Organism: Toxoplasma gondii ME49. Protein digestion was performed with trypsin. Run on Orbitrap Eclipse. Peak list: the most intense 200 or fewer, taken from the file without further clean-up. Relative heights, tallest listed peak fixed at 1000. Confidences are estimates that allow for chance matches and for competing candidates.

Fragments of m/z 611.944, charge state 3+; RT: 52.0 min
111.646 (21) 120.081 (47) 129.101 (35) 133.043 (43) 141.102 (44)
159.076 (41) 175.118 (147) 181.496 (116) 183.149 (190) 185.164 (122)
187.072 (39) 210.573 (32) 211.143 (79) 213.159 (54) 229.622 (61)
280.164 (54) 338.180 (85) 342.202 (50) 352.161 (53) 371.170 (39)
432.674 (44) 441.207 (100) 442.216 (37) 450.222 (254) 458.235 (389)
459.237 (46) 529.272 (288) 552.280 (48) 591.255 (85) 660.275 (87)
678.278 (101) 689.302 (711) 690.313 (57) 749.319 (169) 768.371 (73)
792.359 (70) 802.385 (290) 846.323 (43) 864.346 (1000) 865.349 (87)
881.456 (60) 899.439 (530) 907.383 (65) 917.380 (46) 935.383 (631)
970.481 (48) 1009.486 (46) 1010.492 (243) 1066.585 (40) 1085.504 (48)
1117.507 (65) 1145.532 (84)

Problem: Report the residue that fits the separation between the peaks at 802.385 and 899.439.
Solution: Observed 97.054, residue mass 97.053, matched to proline (P).

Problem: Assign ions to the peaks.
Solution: immonium F 120.081, immonium C(cam) 133.043, int(SA) 159.076, y1 175.118, int(PL-CO) 183.149, int(AD) 187.072, int(PL) 211.143, y4^2 229.622, b8^2 432.674, y4-NH3 441.207, y8^2 450.222, y4 458.235, y4 iso1 459.237, y5 529.272, b5 591.255, b6-H2O 660.275, b6 678.278, y6 689.302, b7 749.319, y7 802.385, b8 864.346, b8 iso1 865.349, y8 899.439, a9 907.383, b9-H2O 917.380, b9 935.383, y9 970.481, y10 1085.504

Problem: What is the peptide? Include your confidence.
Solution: DRDGFSADAPLC(cam)APADR
Certainty: confident

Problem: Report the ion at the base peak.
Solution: The annotation at m/z 864.346 is b8, which stands for the first 8 residues (DRDGFSAD), charge 1+.

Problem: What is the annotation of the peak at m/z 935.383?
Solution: The peak at m/z 935.383 is assigned to b9, which represents the first 9 residues (DRDGFSADA), charge 1+.

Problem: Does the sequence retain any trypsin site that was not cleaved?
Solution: 1 left uncut: after R2.

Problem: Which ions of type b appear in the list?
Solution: b5, b6, b7, b8 and b9.